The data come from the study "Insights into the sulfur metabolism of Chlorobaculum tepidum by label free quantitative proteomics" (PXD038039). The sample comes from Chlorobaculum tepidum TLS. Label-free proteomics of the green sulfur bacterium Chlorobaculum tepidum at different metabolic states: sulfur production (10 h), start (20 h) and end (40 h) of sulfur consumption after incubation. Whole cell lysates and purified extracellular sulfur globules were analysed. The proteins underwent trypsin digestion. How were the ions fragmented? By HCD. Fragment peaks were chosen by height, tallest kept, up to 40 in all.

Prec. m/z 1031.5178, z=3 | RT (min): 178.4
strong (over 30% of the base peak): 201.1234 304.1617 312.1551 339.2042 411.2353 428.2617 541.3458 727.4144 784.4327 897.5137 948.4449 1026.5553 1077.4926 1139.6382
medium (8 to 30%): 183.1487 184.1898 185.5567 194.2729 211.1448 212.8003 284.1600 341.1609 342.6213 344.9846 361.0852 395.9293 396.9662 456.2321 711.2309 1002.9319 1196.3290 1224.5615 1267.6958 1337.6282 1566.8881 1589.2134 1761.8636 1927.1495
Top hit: SIISDTTQYFESNEPLQLELGGELPGVR
Probability: 90%
Mass error: -1.1 ppm
Share of listed intensity explained: 52%
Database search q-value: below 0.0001
Protein: Homoserine O-acetyltransferase (metXA, Q8KES7)
Organism: Chlorobaculum tepidum
Observed mass: 3091.532 Da
Ions assigned: 428.26 = y4 | 541.35 = y5 | 727.41 = y7 | 784.43 = y8 | 897.51 = y9 | 1026.56 = y10 | 1139.64 = y11 | 1267.70 = y12 | 201.12 = b2 | 411.24 = y4-NH3 | 183.15 = internal PL-CO | 211.14 = internal PL | 339.20 = internal PLQ